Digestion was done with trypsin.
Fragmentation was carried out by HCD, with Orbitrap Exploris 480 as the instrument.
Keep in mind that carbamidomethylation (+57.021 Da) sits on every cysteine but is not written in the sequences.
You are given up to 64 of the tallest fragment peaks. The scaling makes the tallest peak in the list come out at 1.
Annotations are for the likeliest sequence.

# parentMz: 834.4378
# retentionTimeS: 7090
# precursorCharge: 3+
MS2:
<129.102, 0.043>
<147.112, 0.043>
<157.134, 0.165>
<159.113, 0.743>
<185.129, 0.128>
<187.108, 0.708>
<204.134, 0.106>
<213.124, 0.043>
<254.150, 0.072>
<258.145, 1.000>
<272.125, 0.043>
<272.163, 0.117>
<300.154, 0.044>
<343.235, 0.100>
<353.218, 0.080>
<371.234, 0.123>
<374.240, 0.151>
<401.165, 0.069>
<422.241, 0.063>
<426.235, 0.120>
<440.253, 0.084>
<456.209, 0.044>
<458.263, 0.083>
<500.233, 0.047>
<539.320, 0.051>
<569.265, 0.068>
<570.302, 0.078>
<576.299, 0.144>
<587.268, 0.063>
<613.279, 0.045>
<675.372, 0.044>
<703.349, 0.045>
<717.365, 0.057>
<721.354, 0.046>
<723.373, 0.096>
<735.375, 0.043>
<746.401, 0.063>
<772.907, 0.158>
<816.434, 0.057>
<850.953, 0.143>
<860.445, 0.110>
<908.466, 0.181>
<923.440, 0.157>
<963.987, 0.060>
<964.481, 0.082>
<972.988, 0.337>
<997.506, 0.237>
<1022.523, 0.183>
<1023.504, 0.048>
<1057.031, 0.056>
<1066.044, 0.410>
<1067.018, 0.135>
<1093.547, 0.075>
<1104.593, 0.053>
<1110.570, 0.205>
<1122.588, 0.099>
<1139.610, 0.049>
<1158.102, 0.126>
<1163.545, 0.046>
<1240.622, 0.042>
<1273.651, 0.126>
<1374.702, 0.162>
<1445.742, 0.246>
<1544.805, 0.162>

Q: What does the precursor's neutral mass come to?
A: The calculation (m/z − 1.00728) × 3 returns 2500.292 Da.

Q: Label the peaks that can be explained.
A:
147.112: y1
204.134: y2
159.113: y3++
374.240: y4
576.299: y6
675.372: y7
746.401: y8
860.445: y9
997.506: y10
1273.651: y12
1374.702: y13
1445.742: y14
723.373: y14++
1544.805: y15
772.907: y15++
850.953: y17++
908.466: y18++
972.988: y19++
1022.523: y20++
1066.044: y21++
1122.588: y22++
1158.102: y23++
187.108: b2
258.145: b3
458.263: b5
129.102: y1-H2O
963.987: y19-H2O++
964.481: y19-NH3++
1057.031: y21-H2O++
353.218: b4-H2O
440.253: b5-H2O
539.320: b6-H2O
157.134: internal-AL-CO
185.129: internal-AL
254.150: internal-ALS-H2O
272.125: internal-DGV
272.163: internal-ALS
401.165: internal-VEDG

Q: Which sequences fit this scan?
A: SVALSVEDGVVATYIHNAVSDGLGK
Confidence: secure, 99%

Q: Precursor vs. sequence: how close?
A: The expected m/z is 834.4343, making the error +4.2 ppm.

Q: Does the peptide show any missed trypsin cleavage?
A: None.

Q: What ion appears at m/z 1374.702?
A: That's y13 at m/z 1374.702, in other words the last 13 residues (TYIHNAVSDGLGK), charge 1+.